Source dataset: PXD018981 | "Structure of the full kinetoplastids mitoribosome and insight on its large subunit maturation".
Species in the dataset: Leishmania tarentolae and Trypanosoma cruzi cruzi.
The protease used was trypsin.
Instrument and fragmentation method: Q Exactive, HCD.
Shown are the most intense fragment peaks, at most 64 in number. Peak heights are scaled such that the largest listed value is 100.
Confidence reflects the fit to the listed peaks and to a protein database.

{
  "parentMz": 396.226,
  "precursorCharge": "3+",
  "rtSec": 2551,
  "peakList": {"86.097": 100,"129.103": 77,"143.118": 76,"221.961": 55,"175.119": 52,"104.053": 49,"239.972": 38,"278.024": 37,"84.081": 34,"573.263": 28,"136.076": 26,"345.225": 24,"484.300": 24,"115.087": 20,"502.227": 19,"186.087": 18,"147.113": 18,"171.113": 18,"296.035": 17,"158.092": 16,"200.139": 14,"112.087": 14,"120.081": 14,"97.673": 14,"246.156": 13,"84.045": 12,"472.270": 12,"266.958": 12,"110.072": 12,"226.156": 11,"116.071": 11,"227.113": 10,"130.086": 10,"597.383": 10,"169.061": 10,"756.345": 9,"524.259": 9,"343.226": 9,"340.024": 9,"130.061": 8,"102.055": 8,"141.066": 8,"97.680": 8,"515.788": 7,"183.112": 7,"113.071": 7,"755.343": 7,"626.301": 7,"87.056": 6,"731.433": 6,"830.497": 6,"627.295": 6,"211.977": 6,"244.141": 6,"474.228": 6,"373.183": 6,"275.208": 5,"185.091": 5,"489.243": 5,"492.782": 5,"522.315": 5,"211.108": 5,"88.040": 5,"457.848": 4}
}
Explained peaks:
y1 +R	175.119
y3 +GL	345.225
y6++ +ALR	343.226
y8++ +EE	472.270
b2 +SR	244.141
b3 +E	373.183
b4 +E	502.227
b5 +A	573.263
y1-NH3	158.092
y4-NH3	484.300
y5-NH3	597.383
b2-NH3	227.113
a4	474.228
E-H2O immonium	84.045
L/I immonium	86.097
E immonium	102.055
R-NH3 immonium	112.087
Likeliest peptide: SREEALRGLR
Confidence in the match: 0.99
Formula: C48H87N19O16; Matched intensity: 32%; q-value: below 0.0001; Protein match: Methylcrotonoyl-coa carboxylase biotinylated subunitprotein-like protein (LtaPh_3136200, A0A640KPA4); Position in protein: 462-471; Species: Leishmania tarentolae; Measured neutral mass: 1185.656 Da